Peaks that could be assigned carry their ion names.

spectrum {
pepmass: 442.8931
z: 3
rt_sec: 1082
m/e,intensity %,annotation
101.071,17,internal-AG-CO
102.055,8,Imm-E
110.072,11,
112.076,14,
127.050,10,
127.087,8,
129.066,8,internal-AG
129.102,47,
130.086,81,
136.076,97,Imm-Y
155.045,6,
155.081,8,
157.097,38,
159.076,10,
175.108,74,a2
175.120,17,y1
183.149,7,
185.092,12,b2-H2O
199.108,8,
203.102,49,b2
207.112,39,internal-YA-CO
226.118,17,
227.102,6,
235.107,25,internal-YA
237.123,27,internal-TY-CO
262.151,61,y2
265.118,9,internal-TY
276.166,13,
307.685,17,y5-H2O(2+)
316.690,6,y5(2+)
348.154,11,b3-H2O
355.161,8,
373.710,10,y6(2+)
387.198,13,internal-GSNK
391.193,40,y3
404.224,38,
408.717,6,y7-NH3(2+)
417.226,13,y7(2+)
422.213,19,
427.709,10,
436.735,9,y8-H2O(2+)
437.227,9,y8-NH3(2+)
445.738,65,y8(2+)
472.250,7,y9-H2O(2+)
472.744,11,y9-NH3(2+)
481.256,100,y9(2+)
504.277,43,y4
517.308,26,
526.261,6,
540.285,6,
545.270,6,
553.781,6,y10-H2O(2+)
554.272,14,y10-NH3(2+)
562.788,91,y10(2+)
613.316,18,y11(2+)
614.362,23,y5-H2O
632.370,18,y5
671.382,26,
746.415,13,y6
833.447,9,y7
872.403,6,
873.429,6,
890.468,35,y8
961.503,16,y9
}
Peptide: TTYAGSNKIESR [very strong, 99%]
Molecular formula: C55H91N17O21
Monoisotopic mass: 1325.6575 Da
Precursor mass error: -0.1 ppm
Share of listed intensity explained: 70%
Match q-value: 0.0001
From protein: Myosin-D (Q9XYF6)
Neutral mass: 1325.657 Da
Stretches of unproven order: none

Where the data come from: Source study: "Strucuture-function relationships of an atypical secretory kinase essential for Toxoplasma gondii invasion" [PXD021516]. The origin of the sample is Toxoplasma gondii GT1. For digestion, trypsin was used. The instrument in this experiment was Q Exactive Plus.